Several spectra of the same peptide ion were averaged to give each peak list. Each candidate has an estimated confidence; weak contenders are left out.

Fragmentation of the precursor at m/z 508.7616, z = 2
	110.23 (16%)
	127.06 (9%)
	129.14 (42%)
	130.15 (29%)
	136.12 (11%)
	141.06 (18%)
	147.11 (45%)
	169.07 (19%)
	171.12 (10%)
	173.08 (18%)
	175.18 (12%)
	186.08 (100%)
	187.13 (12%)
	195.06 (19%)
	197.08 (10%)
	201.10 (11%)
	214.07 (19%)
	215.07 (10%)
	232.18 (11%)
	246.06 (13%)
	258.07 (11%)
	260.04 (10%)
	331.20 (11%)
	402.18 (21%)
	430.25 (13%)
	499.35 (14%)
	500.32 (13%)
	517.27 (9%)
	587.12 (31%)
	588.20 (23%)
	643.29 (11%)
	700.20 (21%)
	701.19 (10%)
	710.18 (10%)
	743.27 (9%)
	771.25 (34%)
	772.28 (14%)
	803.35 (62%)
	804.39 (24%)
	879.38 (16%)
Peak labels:
147.11 → y1
129.14 → y1-H2O
771.25 → b7
587.12 → b5
700.20 → b6
195.06 → b2
879.38 → y8
772.28 → b7 iso1
246.06 → y2
430.25 → y4
136.12 → immonium Y
701.19 → b6 iso1
743.27 → a7
Best candidate: HGNYDLAVK (99%)
Molecular formula: C45H69N13O14 | Calculated monoisotopic mass: 1015.5087 Da

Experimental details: The sample was obtained from Zea mays. Method used for fragmentation: HCD. Fragment tolerance: 0.5 m/z.